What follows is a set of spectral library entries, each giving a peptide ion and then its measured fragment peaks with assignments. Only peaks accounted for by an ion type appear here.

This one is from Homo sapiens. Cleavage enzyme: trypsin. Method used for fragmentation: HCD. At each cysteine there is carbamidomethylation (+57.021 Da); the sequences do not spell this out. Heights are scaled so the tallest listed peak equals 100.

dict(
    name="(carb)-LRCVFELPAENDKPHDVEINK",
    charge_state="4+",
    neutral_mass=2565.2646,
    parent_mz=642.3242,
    mzs=[261.156, 277.118, 298.140, 374.240, 473.233, 535.934, 544.302, 572.299, 602.352, 655.306, 719.365, 754.869, 794.395, 794.883, 803.399, 848.409, 933.497, 951.489, 961.491, 1038.516, 1079.584],
    intensities=[9, 6, 6, 5, 4, 25, 5, 28, 7, 9, 30, 14, 4, 8, 42, 100, 7, 21, 31, 9, 5],
    assignment=["y2", "int. FE", "int. PAE", "y3", "b3", "y14^3", "a4", "b4", "y5", "int. PAENDK", "b5", "y13^2", "y14-H2O^2", "y14-NH3^2", "y14^2", "b6", "a7", "y8", "b7", "y18-H2O^2", "y9"]
)
Reliability: 99%

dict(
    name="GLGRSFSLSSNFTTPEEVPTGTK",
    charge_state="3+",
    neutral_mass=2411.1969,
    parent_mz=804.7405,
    mzs=[227.103, 305.182, 356.145, 455.214, 479.248, 485.272, 503.283, 529.773, 544.779, 602.353, 627.318, 705.369, 710.850, 719.361, 731.397, 790.458, 818.454, 854.432, 860.440, 887.478, 905.487, 939.478, 957.489, 974.508, 992.515, 993.521, 1058.537, 1078.563, 1106.559, 1159.581, 1253.636, 1306.650, 1336.672, 1354.677, 1437.721, 1438.721, 1455.741],
    intensities=[6, 2, 7, 5, 30, 5, 59, 5, 2, 10, 11, 6, 7, 7, 9, 6, 15, 5, 9, 4, 10, 4, 100, 5, 5, 5, 26, 4, 24, 21, 13, 4, 2, 5, 4, 6, 12],
    assignment=["int. PE", "y3", "int. PEE", "int. PEEV", "y9^2", "y5-H2O", "y5", "y10^2", "b11-H2O^2", "y6", "b12^2", "b7", "y13^2", "b14-H2O^2", "y7", "a8", "b8", "y16^2", "y8", "b9-H2O", "b9", "y9-H2O", "y9", "b10-H2O", "b10", "b10 M+1", "y10", "a11", "b11", "y11", "b12", "y12", "b13-H2O", "b13", "b14-H2O", "b14-H2O M+1", "b14"]
)
Reliability: 99%